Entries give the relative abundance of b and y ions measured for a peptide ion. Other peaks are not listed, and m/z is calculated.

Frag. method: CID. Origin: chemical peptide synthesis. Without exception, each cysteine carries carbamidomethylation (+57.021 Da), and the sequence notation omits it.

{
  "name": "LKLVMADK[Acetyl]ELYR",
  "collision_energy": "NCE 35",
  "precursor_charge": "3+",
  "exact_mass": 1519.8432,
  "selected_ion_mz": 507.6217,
  "ms2": [[175.119, 10, "y1"], [226.137, 2, "y3^2+"], [242.186, 11, "b2"], [290.658, 2, "y4^2+"], [293.193, 1, "b5^2+"], [328.712, 3, "b6^2+"], [338.182, 61, "y2"], [355.270, 4, "b3"], [375.711, 28, "y5^2+"], [386.225, 8, "b7^2+"], [433.224, 53, "y6^2+"], [451.266, 59, "y3"], [454.339, 39, "b4"], [468.743, 55, "y7^2+"], [471.278, 29, "b8^2+"], [534.263, 100, "y8^2+"], [535.799, 32, "b9^2+"], [580.309, 66, "y4"], [583.797, 13, "y9^2+"], [585.379, 29, "b5"], [592.341, 25, "b10^2+"], [640.339, 20, "y10^2+"], [656.416, 28, "b6"], [673.873, 10, "b11^2+"], [704.387, 6, "y11^2+"], [750.414, 10, "y5"], [771.443, 12, "b7"], [865.441, 9, "y6"], [936.479, 5, "y7"], [941.549, 5, "b8"], [1067.519, 2, "y8"], [1070.591, 4, "b9"]]
}

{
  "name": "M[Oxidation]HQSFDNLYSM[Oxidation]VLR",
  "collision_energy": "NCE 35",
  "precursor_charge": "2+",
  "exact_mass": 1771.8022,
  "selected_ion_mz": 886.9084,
  "ms2": [[285.102, 29, "b2"], [387.271, 6, "y3"], [413.160, 29, "b3"], [500.192, 24, "b4"], [534.307, 6, "y4"], [621.339, 59, "y5"], [647.261, 12, "b5"], [680.832, 12, "y11^2+"], [762.288, 53, "b6"], [784.402, 59, "y6"], [813.391, 29, "y13^2+"], [876.331, 12, "b7"], [897.486, 18, "y7"], [989.415, 35, "b8"], [1011.529, 88, "y8"], [1126.556, 47, "y9"], [1152.478, 35, "b9"], [1273.625, 35, "y10"], [1360.657, 100, "y11"], [1386.545, 12, "b11"], [1488.715, 76, "y12"], [1598.698, 18, "b13"]]
}

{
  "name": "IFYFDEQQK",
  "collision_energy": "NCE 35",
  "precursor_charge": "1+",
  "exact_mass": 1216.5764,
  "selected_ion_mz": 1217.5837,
  "ms2": [[403.230, 9, "y3"], [424.223, 8, "b3"], [532.273, 30, "y4"], [571.292, 1, "b4"], [647.299, 25, "y5"], [686.318, 20, "b5"], [794.368, 53, "y6"], [815.361, 19, "b6"], [943.420, 38, "b7"], [957.431, 100, "y7"], [1071.478, 40, "b8"], [1104.500, 15, "y8"]]
}

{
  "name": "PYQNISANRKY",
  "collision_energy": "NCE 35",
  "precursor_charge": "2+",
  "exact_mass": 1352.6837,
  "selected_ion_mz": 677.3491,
  "ms2": [[261.123, 12, "b2"], [310.176, 5, "y2"], [389.182, 23, "b3"], [426.240, 2, "y7^2+"], [466.277, 7, "y3"], [483.262, 2, "y8^2+"], [503.225, 20, "b4"], [522.765, 8, "b9^2+"], [547.291, 24, "y9^2+"], [580.320, 12, "y4"], [586.812, 51, "b10^2+"], [616.309, 32, "b5"], [628.823, 33, "y10^2+"], [651.357, 18, "y5"], [703.341, 4, "b6"], [738.389, 100, "y6"], [774.378, 2, "b7"], [851.473, 25, "y7"], [888.421, 2, "b8"], [965.516, 43, "y8"], [1044.522, 10, "b9"], [1093.575, 24, "y9"], [1256.638, 3, "y10"]]
}

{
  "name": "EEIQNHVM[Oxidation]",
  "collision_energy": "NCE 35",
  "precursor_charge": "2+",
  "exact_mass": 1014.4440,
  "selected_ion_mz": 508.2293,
  "ms2": [[166.053, 19, "y1"], [259.092, 10, "b2"], [265.122, 18, "y2"], [322.645, 12, "y5^2+"], [372.177, 5, "b3"], [379.187, 54, "y6^2+"], [402.181, 25, "y3"], [425.706, 4, "b7^2+"], [443.708, 2, "y7^2+"], [500.235, 58, "b4"], [516.224, 100, "y4"], [644.282, 65, "y5"], [751.337, 4, "b6"], [757.366, 20, "y6"], [850.405, 8, "b7"]]
}

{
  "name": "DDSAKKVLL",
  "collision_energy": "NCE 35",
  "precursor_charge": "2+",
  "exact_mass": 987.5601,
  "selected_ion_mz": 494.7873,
  "ms2": [[231.061, 19, "b2"], [245.186, 14, "y2"], [300.726, 4, "y5^2+"], [318.093, 7, "b3"], [323.164, 2, "b6^2+"], [336.244, 3, "y6^2+"], [344.254, 2, "y3"], [372.698, 4, "b7^2+"], [379.760, 100, "y7^2+"], [389.130, 3, "b4"], [429.240, 41, "b8^2+"], [437.274, 77, "y8^2+"], [472.349, 21, "y4"], [517.225, 2, "b5"], [600.444, 14, "y5"], [645.320, 9, "b6"], [671.481, 11, "y6"], [744.389, 20, "b7"], [758.513, 10, "y7"], [857.473, 11, "b8"]]
}

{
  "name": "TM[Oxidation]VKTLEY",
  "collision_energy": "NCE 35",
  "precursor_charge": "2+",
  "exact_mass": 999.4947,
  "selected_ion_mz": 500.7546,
  "ms2": [[182.081, 52, "y1"], [249.090, 25, "b2"], [311.124, 7, "y2"], [348.159, 12, "b3"], [410.218, 36, "b7^2+"], [424.208, 2, "y3"], [450.231, 6, "y7^2+"], [476.254, 3, "b4"], [525.255, 2, "y4"], [577.301, 3, "b5"], [653.350, 21, "y5"], [690.385, 29, "b6"], [752.419, 62, "y6"], [819.428, 100, "b7"], [899.454, 2, "y7"]]
}